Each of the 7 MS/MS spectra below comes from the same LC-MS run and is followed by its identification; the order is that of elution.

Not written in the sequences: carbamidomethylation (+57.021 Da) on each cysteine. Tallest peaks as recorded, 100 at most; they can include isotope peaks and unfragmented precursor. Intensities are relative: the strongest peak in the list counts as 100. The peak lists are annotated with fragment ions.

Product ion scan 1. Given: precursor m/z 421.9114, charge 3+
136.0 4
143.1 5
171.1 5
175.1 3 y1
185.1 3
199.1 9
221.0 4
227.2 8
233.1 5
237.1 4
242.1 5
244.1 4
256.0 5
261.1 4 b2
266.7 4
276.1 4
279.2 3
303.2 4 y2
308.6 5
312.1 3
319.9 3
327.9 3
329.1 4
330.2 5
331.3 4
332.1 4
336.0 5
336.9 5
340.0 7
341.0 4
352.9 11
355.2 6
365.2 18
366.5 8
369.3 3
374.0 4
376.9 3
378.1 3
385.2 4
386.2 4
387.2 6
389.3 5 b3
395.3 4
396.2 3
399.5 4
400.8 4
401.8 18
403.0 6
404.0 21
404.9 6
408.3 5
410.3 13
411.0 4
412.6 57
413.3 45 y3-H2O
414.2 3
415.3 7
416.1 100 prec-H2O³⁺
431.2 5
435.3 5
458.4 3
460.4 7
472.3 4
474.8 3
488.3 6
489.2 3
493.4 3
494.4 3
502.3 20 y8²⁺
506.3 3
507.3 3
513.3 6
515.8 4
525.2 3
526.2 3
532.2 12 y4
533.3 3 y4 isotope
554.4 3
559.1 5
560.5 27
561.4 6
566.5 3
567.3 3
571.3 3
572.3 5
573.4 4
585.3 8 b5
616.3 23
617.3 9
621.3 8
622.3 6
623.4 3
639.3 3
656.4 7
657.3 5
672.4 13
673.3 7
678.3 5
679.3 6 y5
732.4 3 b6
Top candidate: FLKPVFTQQR - very high, 99%
Mods: none
Molecular formula: C60H94N16O14
Theoretical neutral mass: 1262.7135 Da
Share of listed intensity explained: 28%

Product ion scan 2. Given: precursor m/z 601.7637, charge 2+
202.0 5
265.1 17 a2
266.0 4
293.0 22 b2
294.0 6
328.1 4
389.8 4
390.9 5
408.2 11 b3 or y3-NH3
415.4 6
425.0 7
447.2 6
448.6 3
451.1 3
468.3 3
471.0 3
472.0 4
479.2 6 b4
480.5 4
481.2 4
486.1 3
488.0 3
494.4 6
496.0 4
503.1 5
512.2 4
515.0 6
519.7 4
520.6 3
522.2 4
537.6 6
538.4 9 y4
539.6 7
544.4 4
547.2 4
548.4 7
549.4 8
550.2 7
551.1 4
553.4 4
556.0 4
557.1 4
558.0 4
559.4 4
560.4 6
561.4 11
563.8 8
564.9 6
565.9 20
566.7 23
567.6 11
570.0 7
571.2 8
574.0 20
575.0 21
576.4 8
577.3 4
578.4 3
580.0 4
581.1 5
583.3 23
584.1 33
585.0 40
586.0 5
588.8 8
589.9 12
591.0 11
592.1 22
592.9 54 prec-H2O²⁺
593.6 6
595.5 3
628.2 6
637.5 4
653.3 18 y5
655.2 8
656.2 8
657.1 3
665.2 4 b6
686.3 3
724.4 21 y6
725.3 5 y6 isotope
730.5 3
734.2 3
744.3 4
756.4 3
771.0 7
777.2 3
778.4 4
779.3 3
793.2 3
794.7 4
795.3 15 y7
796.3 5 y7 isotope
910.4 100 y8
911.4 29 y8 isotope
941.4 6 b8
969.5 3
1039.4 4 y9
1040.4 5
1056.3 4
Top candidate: YEDAADLYDK - very high, 99%
Mods: none
Molecular formula: C53H75N11O21
Theoretical neutral mass: 1201.5139 Da
Share of listed intensity explained: 35%

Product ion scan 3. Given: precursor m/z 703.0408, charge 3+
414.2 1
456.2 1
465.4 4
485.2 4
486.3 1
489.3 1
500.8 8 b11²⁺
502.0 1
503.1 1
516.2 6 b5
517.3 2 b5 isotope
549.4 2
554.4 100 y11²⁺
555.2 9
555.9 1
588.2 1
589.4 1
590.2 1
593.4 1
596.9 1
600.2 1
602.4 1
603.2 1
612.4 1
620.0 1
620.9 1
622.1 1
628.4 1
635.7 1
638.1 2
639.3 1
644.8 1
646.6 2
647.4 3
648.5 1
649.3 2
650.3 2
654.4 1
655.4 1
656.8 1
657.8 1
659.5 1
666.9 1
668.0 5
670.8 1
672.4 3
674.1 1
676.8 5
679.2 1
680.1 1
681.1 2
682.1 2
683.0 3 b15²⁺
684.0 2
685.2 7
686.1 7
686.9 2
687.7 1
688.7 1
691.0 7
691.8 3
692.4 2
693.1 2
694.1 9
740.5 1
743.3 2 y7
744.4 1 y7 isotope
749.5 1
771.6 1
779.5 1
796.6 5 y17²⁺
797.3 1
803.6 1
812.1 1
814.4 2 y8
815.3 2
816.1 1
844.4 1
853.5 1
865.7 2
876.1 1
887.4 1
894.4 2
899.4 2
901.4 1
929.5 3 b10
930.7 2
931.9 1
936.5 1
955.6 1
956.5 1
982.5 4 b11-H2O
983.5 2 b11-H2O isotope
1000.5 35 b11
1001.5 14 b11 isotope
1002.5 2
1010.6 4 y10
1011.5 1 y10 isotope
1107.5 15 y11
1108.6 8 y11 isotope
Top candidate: VM[+15.9949]VGLPTTGGAPPVAPVEEAAK - high, 90%
Mods: oxidation on M2
Molecular formula: C93H155N23O30S
Theoretical neutral mass: 2106.1031 Da
Share of listed intensity explained: 58%

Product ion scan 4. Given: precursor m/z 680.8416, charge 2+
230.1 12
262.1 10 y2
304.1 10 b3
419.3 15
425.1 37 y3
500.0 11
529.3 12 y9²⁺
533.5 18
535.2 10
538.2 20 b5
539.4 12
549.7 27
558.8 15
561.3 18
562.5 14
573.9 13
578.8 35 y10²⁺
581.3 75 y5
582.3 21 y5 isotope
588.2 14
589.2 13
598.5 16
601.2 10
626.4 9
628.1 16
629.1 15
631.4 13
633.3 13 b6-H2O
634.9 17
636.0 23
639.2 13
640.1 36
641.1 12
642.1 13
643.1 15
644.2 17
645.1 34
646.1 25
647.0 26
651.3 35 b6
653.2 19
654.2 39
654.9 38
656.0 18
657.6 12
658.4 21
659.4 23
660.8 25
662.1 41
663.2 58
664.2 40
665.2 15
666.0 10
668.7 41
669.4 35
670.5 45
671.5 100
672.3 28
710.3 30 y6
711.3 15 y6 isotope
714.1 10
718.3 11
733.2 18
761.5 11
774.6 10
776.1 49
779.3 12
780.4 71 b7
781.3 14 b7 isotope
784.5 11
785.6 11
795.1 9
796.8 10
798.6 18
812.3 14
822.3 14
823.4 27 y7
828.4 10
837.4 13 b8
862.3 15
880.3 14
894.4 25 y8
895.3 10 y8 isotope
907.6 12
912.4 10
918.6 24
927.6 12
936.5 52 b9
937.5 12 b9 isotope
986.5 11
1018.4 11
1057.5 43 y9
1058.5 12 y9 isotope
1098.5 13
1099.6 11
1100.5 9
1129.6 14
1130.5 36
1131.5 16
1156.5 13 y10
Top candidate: GFVYALEGVYDK - very high, 99%
Mods: none
Molecular formula: C65H93N13O19
Theoretical neutral mass: 1359.6711 Da
Share of listed intensity explained: 28%

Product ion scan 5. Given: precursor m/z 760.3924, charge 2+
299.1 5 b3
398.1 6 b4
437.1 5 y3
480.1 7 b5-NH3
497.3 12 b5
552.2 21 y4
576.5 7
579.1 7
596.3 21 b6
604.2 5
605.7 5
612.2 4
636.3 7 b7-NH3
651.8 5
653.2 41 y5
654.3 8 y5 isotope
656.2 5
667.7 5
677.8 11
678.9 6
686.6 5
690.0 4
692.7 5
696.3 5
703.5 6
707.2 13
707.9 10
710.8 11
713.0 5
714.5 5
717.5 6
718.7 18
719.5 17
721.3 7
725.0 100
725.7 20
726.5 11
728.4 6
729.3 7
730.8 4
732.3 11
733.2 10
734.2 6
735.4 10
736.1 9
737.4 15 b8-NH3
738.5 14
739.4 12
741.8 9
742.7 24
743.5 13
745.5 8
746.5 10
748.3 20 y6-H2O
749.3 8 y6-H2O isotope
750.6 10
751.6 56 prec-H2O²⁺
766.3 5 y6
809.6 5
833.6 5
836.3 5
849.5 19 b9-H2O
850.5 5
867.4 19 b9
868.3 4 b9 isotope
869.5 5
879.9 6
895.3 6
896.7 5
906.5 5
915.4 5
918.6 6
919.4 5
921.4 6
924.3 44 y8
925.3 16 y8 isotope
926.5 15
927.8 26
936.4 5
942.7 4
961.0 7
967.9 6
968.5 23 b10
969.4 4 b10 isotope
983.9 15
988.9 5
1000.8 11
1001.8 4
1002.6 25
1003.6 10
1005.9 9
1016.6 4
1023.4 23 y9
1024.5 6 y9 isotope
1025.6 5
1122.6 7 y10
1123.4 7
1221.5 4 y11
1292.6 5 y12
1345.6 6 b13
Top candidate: NIAVVVGTITDDM[+15.9949]R - very high, 99%
Mods: oxidation on M13
Molecular formula: C63H110N18O23S
Theoretical neutral mass: 1518.7712 Da
Share of listed intensity explained: 37%

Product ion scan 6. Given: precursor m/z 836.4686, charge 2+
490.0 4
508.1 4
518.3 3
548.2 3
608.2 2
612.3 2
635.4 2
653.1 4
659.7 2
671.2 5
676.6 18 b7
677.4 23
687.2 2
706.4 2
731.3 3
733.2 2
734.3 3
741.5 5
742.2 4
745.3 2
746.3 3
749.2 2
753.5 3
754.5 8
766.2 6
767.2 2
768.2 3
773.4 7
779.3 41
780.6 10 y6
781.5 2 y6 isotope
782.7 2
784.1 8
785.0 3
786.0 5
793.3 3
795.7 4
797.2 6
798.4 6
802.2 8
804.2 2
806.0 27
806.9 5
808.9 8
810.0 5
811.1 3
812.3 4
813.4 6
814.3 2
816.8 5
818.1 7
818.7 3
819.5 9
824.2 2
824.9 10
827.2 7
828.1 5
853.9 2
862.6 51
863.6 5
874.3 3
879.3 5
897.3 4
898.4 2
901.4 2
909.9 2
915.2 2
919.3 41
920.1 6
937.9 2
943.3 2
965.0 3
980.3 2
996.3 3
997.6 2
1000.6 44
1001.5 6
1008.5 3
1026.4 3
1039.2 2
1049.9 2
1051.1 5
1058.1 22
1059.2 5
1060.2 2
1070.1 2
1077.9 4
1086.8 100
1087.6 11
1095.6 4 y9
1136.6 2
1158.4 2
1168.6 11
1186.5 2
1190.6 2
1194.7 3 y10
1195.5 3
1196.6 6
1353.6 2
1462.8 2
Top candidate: LPPGIVVSETDLYLR - high, 90%
Mods: none
Molecular formula: C77H126N18O23
Theoretical neutral mass: 1670.9243 Da
Share of listed intensity explained: 5%

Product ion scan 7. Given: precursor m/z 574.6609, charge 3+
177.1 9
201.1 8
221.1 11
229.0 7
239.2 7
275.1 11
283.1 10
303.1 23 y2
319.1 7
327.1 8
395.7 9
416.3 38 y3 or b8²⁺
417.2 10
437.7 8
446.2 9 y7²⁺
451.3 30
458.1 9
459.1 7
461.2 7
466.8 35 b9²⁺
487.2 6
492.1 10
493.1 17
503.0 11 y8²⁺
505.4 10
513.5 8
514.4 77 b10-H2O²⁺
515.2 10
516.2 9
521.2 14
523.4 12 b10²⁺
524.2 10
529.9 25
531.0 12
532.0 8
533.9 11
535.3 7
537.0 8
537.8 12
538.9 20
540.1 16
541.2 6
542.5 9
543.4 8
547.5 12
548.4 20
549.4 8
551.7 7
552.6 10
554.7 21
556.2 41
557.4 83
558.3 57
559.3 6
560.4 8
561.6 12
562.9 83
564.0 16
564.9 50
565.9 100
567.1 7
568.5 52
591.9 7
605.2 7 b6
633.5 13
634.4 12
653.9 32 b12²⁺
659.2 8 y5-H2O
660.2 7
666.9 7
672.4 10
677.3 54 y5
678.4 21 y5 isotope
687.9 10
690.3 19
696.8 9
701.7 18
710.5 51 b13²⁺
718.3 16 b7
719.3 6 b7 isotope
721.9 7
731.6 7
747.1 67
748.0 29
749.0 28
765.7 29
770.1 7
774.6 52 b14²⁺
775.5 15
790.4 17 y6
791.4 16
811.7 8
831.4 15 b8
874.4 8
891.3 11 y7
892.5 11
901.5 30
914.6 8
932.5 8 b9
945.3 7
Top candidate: AHPDLALLTINFLQR - very high, 99%
Mods: none
Molecular formula: C79H128N22O21
Theoretical neutral mass: 1720.9624 Da
Share of listed intensity explained: 27%

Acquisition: Enzymatic digestion was performed using trypsin. The peptide ions were fragmented by CID. MS2 resolution: low (0.5 m/z tolerance).